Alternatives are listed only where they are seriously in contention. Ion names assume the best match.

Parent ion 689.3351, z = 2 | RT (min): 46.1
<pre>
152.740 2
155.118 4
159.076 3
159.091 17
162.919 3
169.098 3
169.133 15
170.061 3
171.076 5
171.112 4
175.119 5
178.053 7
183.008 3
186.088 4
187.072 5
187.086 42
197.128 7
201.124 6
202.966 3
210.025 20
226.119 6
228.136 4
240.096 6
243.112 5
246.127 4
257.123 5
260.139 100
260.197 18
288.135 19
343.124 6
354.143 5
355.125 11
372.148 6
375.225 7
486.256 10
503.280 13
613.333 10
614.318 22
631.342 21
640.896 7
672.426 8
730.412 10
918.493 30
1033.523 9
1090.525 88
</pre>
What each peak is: immonium W (159.091) | int TV (201.124) | int VQ (228.136) | int QQ (257.123) | a2 (260.139) | y2 (260.197) | b2 (288.135) | y3 (375.225) | y4-NH3 (486.256) | y4 (503.280) | y5-H2O (613.333) | y5-NH3 (614.318) | y5 (631.342) | y6 (730.412) | y8 (918.493) | y9 (1033.523) | y10 (1090.525)
Possible identities:
  TWGDSTVQQDIK (99%)
PTMs: none
Precursor error: -1.1 ppm
Share of listed intensity explained: 66%
Observed mass: 1376.656 Da
Residues whose order the peaks leave open: T1-W2, S5-T6, I11-K12

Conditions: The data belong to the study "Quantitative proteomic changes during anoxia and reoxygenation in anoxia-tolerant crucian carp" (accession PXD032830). Sample details: organism: Carassius carassius. The sample was digested using trypsin. What were the spectra measured on? Q Exactive.